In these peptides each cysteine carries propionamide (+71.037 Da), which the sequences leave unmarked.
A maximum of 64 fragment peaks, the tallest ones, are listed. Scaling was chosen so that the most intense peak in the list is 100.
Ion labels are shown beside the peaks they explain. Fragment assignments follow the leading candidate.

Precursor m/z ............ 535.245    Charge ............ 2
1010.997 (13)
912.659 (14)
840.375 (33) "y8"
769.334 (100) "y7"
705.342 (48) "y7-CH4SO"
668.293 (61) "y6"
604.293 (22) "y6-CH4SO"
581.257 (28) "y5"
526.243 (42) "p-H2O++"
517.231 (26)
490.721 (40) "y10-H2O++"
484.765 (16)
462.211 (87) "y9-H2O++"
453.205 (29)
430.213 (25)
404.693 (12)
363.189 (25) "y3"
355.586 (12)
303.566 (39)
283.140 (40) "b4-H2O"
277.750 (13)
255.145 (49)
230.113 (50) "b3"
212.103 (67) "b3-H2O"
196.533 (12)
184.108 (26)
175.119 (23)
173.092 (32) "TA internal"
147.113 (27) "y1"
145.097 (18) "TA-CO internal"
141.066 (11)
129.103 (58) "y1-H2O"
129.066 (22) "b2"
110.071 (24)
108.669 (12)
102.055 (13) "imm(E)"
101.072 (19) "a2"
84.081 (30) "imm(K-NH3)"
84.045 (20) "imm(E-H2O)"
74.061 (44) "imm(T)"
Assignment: AGTATSAM(ox)SEK
Chance of being right: 99%
Chemical formula: C41H72N12O19S | Calculated monoisotopic mass: 1068.4757 Da | Backbone bonds with an ion: 7 of 10 | Protein match: VPS35 endosomal protein-sorting factor-like (VPS35L, A0ABI0NJF3) | Position in protein: 147-157

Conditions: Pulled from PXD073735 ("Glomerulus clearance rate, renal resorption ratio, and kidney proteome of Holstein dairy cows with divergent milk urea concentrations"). Organism(s): Bos taurus. Sample details: strain: German Holstein; material: kidney cortex and medulla; medium: total mixed ration, 15% crude protein. Proteins were subjected to digestion with trypsin. Run on Q Exactive HF.